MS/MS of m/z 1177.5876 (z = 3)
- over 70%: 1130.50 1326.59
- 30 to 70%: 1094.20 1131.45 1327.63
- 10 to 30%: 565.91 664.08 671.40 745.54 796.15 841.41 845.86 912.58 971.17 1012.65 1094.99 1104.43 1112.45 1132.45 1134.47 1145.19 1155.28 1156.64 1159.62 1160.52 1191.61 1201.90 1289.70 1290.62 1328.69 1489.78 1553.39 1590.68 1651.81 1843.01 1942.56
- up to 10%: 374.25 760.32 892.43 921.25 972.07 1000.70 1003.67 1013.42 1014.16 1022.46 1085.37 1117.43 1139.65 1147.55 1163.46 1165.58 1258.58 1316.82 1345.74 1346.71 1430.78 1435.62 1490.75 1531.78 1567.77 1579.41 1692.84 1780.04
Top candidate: M(+15.99)LIPTVGIVDSNC(+57.02)NPTLVTYPVPGNDDSLDAVK
Probability: 90%
Close rivals: none
Molecular formula: C153H248N38O53S2
Calculated monoisotopic mass: 3529.7320 Da
Mass error: +2.5 ppm
Intensity explained: 59%
Bonds covered: 8 of 32
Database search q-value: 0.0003
Precursor neutral mass: 3529.741 Da
Residues whose order the peaks leave open: M1-I3, P4-V6, G7-I8, V9-L17, P21-V22, P23-K33
Assigned peaks:
mz,ion
565.91,y11^2
664.08,y13^2
671.40,b6
745.54,y14^2
796.15,y15^2
841.41,b8
845.86,y16^2
912.58,a9 or b17-H2O^2
921.25,b17^2
971.17,b18^2
1012.65,b19-H2O^2
1094.20,b20-H2O^2
1112.45,y11-H2O
1130.50,y11
1131.45,y11+i
1326.59,y13
1327.63,y13+i
1345.74,y25^2
1430.78,y27^2
1489.78,y14
1490.75,y14+i
1579.41,y30^2
1590.68,y15

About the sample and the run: Sample: Magallana gigas. The sample: material: gill mitochondria; extract: phosphoprotein-enriched mitochondrial proteins. Digest: trypsin. The peptide ions were fragmented by CID. Fragment m/z values are accurate only to about 0.5.